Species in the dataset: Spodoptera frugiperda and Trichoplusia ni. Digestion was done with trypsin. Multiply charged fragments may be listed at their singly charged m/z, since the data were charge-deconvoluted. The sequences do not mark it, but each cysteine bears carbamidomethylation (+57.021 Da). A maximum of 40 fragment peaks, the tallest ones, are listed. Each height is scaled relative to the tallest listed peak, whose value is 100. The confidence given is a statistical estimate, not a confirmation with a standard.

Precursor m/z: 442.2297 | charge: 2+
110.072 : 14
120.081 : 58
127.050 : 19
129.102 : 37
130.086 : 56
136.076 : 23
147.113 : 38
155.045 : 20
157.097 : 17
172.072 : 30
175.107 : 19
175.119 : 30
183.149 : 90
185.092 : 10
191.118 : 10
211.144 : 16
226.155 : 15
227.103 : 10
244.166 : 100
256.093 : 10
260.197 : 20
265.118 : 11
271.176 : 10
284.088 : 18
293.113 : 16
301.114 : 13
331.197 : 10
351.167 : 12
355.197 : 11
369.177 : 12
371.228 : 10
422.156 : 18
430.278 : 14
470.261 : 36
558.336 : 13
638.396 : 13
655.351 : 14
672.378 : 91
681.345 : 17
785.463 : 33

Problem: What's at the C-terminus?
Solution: Lysine (K).

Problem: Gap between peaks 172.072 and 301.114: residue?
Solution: Gap 129.042: glutamate (E), residue mass 129.043.

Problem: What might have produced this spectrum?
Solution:
1. GNELPEPK | 99%

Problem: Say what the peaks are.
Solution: 147.113 = y1 +K, 244.166 = y2 +P, 470.261 = y4 +PE, 172.072 = b2 +GN, 301.114 = b3 +E, 129.102 = y1-H2O, 130.086 = y1-NH3, 226.155 = y2-H2O, 355.197 = y3-H2O, 155.045 = b2-NH3, 284.088 = b3-NH3

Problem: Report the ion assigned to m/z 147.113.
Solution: That's y1 at m/z 147.113, in other words the last residue (K), charge 1+.